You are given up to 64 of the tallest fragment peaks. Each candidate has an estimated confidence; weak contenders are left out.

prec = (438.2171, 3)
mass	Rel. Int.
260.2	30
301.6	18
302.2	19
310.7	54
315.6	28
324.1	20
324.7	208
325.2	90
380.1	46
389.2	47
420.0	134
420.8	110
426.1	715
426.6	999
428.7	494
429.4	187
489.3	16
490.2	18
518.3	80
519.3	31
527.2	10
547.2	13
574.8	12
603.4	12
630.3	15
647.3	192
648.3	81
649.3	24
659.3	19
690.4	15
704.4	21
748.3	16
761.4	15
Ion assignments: y2 +IK 260.2 | y3 +E 389.2 | y4 +E 518.3 | y5 +E 647.3 | y5(2+) 324.1 | y6 +T 748.3 | y4 iso1 519.3 | y5 iso1 648.3
Best candidate: EAHNLTEEEIK, confident
Mods: none
Molecular formula: C55H89N15O22
Explained intensity: 13%
Backbone bonds with an ion: 5 of 10
From protein: Cyclin CCL1 (CCL1, P37366)
Position in protein: 89-99

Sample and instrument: organism=Saccharomyces cerevisiae. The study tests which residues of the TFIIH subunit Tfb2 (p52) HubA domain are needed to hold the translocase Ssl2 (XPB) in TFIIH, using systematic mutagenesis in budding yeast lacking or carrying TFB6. Recorded for this sample: material: Rad3-protein A immunoprecipitate (TFIIH) from whole-cell extract; medium: CSM minus leucine; extract: IgG pull-down, TEV elution, trypsin digest. For digestion, trypsin was used. Analysis was carried out on Orbitrap Eclipse. Fragment m/z values are accurate only to about 0.5.